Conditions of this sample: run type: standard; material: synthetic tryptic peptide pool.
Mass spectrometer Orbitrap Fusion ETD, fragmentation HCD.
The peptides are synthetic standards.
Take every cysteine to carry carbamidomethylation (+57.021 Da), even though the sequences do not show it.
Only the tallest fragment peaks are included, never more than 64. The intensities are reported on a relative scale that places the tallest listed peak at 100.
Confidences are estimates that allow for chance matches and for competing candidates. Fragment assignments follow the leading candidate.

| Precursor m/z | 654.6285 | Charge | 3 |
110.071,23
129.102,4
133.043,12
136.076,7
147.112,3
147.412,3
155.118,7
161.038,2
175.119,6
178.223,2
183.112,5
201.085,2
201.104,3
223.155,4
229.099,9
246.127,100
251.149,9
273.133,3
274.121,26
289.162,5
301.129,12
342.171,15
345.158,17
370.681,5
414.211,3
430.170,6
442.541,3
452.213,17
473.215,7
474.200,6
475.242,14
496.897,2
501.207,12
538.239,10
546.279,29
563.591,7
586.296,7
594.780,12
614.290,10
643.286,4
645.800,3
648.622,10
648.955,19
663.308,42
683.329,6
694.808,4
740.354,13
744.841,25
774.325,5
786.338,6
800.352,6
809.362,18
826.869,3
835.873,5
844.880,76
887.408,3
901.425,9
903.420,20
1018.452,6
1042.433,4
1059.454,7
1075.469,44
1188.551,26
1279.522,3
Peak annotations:
175.119	y1+ +R
289.162	y2+ +N
475.242	y3+ +W
546.279	y4+ +A
683.329	y5+ +H
342.171	y5++
740.354	y6+ +G
370.681	y6++
903.420	y7+ +Y
452.213	y7++
1018.452	y8+ +D
1075.469	y9+ +G
538.239	y9++
1188.551	y10+ +L
594.780	y10++
663.308	y11++ +H
744.841	y12++ +Y
809.362	y13++ +E
844.880	y14++ +A
563.591	y14+++
901.425	y15++ +L
274.121	b2+ +CL
345.158	b3+ +A
474.200	b4+ +E
774.325	b6+ +YH
887.408	b7+ +L
1059.454	b9+ +GD
800.352	y13-H2O++
835.873	y14-H2O++
133.043	a1+
246.127	a2+
648.622	p-H2O+++
648.955	p-NH3+++
201.085	int AE
223.155	int HL-CO
251.149	int HL
273.133	int YH-CO
301.129	int YH
414.211	int YHL
430.170	int EYH
501.207	int AEYH
110.071	imm H
136.076	imm Y
Top candidate: CLAEYHLGDYGHAWNR
Conf.: 0.99
Elemental formula: C87H120N26O25S
Theoretical neutral mass: 1960.8639 Da
Precursor mass error: -0.1 ppm
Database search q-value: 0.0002
Measured neutral mass: 1960.864 Da
Order not fixed by the main ion series: none